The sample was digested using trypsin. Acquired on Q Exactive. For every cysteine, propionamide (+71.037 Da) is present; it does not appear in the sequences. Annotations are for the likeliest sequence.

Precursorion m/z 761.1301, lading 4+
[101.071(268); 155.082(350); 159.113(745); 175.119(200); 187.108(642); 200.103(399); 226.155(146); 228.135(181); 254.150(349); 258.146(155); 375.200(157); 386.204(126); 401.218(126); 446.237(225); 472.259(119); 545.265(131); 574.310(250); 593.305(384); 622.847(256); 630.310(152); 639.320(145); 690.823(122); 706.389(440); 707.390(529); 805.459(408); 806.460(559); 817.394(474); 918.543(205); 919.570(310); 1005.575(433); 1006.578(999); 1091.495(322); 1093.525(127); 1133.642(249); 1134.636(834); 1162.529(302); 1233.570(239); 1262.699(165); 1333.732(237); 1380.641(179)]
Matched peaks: {"y1": 175.12, "y4": 574.31, "y9": 1091.50, "y10": 1162.53, "y11": 1233.57, "y12": 1380.64, "y12(2+)": 690.82, "y15(2+)": 817.39, "y15(3+)": 545.27, "b2": 228.14, "b13-H2O(2+)": 639.32, "int. AAG": 200.10, "int. PGV": 254.15, "int. SGI": 258.15, "int. GVFA": 375.20, "int. QSGI": 386.20, "int. PGVF": 401.22, "int. PGVFA": 472.26, "imm Q": 101.07}
Ranked matches:
1. VQSGIHGNATQTTIPGVFAAGDVMDHVYR [0.90]
Modified residues: none
Chemical formula: C132H205N39O42S
Calculated monoisotopic mass: 3040.4825 Da
Matched intensity: 34%
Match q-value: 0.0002